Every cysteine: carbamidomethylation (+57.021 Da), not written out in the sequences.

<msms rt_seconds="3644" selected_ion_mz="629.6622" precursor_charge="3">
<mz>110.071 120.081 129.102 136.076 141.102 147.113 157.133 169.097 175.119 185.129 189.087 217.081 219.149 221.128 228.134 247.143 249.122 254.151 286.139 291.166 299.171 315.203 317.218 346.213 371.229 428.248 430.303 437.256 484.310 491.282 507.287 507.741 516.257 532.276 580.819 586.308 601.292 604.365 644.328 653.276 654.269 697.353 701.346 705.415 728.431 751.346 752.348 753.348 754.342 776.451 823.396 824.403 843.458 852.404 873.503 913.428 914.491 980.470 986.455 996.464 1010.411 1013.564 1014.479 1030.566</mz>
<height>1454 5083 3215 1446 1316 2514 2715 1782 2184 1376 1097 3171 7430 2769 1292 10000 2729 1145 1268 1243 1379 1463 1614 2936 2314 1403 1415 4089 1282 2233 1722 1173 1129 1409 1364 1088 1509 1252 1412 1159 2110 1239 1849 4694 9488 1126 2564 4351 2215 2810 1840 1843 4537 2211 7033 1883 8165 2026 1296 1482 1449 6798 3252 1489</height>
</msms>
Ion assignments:
y1+ +K: 147.113
y3+ +SG: 291.166
y5+ +TV: 491.282
y6+ +I: 604.365
y7+ +T: 705.415
y8+ +A: 776.451
y9+ +P: 873.503
y9++: 437.256
b2+ +TD: 217.081
b6+: 644.328
b7+ +G: 701.346
b9+ +PD: 913.428
b10+ +T: 1014.479
b10++: 507.741
y1-H2O+: 129.102
y9-H2O++: 428.248
b10-H2O+: 996.464
a2+: 189.087
int(VGP): 254.151
int(EVG): 286.139
Top hit: TDAKEVGPDTPATITVSGK, almost certain
Calculated monoisotopic mass: 1885.9633 Da
Share of listed intensity explained: 29%
Cleavages seen: 11 of 18
Species: Rhizobium johnstonii

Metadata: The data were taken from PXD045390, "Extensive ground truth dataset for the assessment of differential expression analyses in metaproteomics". Digest: trypsin. Note that the data were acquired on Orbitrap Exploris 480 with HCD fragmentation.